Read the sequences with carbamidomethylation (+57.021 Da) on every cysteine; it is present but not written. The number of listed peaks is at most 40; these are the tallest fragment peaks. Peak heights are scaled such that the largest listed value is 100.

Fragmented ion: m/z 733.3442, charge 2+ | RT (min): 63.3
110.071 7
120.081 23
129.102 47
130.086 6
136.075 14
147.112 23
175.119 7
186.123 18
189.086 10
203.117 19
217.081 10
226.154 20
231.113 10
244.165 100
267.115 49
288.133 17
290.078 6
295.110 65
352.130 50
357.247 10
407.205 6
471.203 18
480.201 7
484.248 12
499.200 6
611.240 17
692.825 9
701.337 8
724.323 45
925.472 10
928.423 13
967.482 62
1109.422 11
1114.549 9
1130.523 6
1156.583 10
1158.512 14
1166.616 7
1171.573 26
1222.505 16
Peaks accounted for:
110.07,imm(H)
120.08,imm(F)
129.10,y1-H2O
130.09,y1-NH3
147.11,y1
226.15,y2-H2O
231.11,b2-CH4SO
244.17,y2
267.12,a2
288.13,b3-CH4SO
295.11,b2
352.13,b3
357.25,y3
471.20,a4
480.20,internal PNHM
484.25,y8++
499.20,b4
611.24,internal PNHMM
701.34,p-CH4SO++
724.32,internal PNHMML
967.48,y8
1109.42,b9
1114.55,y9
1158.51,b10-CH4SO
1171.57,y10
1222.51,b10
Peptide call: M[Oxidation]FGFPNHMMLPK
Reliability: 0.99
PTMs: oxidation on M1 | Molecular formula: C67H100N16O15S3 | Error: +1.5 ppm | Share of listed intensity explained: 82% | Backbone bonds with an ion: 6 of 11 | Observed mass: 1464.674 Da | Order not shown by the fragments: M1-F2, P5-M9

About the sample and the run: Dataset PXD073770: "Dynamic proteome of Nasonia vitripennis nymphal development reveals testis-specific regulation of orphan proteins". Biological source: Nasonia vitripennis. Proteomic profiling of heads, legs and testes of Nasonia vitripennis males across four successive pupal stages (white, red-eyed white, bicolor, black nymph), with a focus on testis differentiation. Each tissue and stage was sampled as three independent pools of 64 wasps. Tissues crushed in liquid nitrogen, lysed in PBS with 0.1% SDS and protease inhibitors; 15 µg short-run SDS-PAGE, single band in-gel reduced, alkylated, trypsin-digested; label-free nanoLC-MS/MS on Q Exactive HF. Proteins were cut into peptides with trypsin. Note that the instrument was Q Exactive HF.